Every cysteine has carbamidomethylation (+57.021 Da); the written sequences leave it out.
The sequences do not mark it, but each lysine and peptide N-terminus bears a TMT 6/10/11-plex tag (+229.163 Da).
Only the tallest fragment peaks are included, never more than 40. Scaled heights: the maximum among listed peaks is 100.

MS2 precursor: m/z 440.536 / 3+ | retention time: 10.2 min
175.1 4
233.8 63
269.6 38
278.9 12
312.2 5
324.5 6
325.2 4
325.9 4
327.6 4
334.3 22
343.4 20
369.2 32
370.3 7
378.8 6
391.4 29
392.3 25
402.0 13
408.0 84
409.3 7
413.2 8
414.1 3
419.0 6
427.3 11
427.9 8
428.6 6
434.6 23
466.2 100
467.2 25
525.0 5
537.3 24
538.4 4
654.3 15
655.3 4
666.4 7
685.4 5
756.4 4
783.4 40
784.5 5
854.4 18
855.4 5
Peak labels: 466.2 (y4), 408.0 (p-H3PO4^3), 233.8 (y4^2), 783.4 (b4), 269.6 (y5^2), 369.2 (y3), 467.2 (y4 isotope), 537.3 (y5), 434.6 (p-H2O^3), 343.4 (b4-H3PO4^2), 854.4 (b5), 654.3 (b3), 278.9 (b3-H3PO4^2), 427.3 (b2-H3PO4 or b6-H3PO4^2), 427.9 (b5^2), 370.3 (y3 isotope), 666.4 (y6), 378.8 (b5-H3PO4^2), 784.5 (b4 isotope), 312.2 (y2), 685.4 (b4-H3PO4), 855.4 (b5 isotope), 175.1 (y1), 756.4 (b5-H3PO4), 538.4 (y5 isotope), 655.3 (b3 isotope)
Possible identities:
#1 S(+79.97)QEEAPGHR (prob. 0.99)
Share of listed intensity explained: 80%; Backbone bonds with an ion: 6 of 8; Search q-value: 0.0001; Observed mass: 1318.586 Da

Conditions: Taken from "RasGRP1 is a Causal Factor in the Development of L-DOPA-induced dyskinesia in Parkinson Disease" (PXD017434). Derived from Mus musculus. Cleavage enzyme: trypsin. Acquired on Orbitrap Fusion with CID. The fragment scans are low resolution (about ±0.5 m/z).